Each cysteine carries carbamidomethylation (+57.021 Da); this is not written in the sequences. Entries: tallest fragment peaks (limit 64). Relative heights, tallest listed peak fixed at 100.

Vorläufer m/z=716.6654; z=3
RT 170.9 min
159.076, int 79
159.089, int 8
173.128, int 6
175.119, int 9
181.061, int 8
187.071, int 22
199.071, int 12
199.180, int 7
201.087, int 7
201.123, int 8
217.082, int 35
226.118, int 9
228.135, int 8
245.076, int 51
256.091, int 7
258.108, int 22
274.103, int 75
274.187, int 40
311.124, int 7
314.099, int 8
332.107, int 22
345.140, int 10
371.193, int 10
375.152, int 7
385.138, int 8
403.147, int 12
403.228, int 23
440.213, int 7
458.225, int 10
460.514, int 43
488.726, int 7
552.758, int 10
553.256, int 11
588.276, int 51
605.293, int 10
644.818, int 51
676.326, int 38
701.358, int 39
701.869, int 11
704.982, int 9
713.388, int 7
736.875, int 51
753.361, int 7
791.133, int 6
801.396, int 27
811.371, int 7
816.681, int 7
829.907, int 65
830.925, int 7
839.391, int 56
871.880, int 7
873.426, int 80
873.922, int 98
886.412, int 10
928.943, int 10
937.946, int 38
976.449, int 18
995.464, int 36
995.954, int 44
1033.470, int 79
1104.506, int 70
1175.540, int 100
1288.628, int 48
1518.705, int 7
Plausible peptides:
#1 SADESGQ[+0.9840]ALLAAGHYASDEVR, 0.99
Modifications: deamidation on Q7 | Formula: C89H138N26O36 | Mass error: -1.1 ppm | Bonds covered: 18 of 20 | Species: Homo sapiens
Fragment assignments: 159.076 [b2] | 175.119 [y1] | 187.071 [int AD] | 199.071 [int ES-H2O] | 201.087 [int Q[+0.9840]A] | 217.082 [int ES] | 245.076 [int DE] | 256.091 [b3-H2O] | 258.108 [int GQ[+0.9840]A] | 274.103 [b3] | 274.187 [y2] | 314.099 [int DES-H2O] | 332.107 [int DES] | 345.140 [int SGQ[+0.9840]A] | 371.193 [int GQ[+0.9840]AL] | 375.152 [a4] | 385.138 [b4-H2O] | 403.147 [b4] | 403.228 [y3] | 488.726 [y8²⁺] | 552.758 [y10²⁺] | 553.256 [y10²⁺ 13C] | 588.276 [y11²⁺] | 605.293 [y5] | 644.818 [y12²⁺] | 676.326 [y6] | 701.358 [y13²⁺] | 736.875 [y14²⁺] | 801.396 [y15²⁺] | 829.907 [y16²⁺] | 839.391 [y7] | 873.426 [y17²⁺] | 873.922 [y17²⁺ 13C] | 928.943 [y18-H2O²⁺] | 937.946 [y18²⁺] | 976.449 [y8] | 995.464 [y19²⁺] | 1033.470 [y9] | 1104.506 [y10] | 1175.540 [y11] | 1288.628 [y12]

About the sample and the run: This sample is of Homo sapiens origin. Recorded for this sample: strain: U2OS; material: whole cell lysate; method: SILAC (light vs heavy arginine), Q Exactive Top10 DDA. Cleavage enzyme: trypsin. Fragmentation type: HCD.